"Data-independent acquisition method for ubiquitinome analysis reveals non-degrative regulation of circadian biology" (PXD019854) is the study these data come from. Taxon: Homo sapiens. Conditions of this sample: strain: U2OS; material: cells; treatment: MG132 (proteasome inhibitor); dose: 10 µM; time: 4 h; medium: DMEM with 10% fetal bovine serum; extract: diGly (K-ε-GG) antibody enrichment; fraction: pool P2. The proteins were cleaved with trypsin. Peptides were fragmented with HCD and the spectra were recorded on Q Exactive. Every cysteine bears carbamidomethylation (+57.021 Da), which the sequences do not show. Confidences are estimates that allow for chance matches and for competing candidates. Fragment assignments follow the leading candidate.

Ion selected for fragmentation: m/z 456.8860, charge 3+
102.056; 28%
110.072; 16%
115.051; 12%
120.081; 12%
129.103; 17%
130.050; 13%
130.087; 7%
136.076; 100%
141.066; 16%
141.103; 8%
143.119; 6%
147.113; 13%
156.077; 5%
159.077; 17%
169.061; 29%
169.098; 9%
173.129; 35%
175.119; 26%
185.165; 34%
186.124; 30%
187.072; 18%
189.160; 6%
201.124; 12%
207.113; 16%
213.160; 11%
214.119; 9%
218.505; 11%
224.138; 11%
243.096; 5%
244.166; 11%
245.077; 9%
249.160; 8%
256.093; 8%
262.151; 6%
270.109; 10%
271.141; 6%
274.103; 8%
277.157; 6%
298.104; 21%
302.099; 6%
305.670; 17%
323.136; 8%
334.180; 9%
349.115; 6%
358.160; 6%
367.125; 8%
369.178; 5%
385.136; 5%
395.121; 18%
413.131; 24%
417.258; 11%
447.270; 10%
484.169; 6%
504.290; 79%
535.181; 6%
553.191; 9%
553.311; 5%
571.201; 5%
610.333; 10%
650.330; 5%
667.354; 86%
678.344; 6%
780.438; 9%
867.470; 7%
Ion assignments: 175.119 is y1 +R | 417.258 is y2 +K[GG] | 504.290 is y3 +S | 667.354 is y4 +Y | 334.180 is y4(2+) | 780.438 is y5 +L | 867.470 is y6 +S | 187.072 is b2 +EG | 650.330 is y4-NH3 | 169.061 is b2-H2O | 298.104 is b3-H2O | 413.131 is b4-H2O | 484.169 is b5-H2O | 571.201 is b6-H2O | 102.056 is a1 | 159.077 is a2 | 173.129 is int. SL-CO | 201.124 is int. SL | 245.077 is int. ED | 249.160 is int. LY-CO | 256.093 is int. DAS-H2O | 274.103 is int. DAS | 277.157 is int. LY | 302.099 is int. GED | 136.076 is Imm-Y
Peptide matches:
- EGEDASLYSK[GG]R: very strong, 99%
PTMs: a diglycine remnant of ubiquitin on K10; Error: +3.2 ppm; Backbone bonds with an ion: 7 of 10; From protein: Tubulin polyglutamylase TTLL5 (TTLL5, Q6EMB2); Protein positions: 1013-1023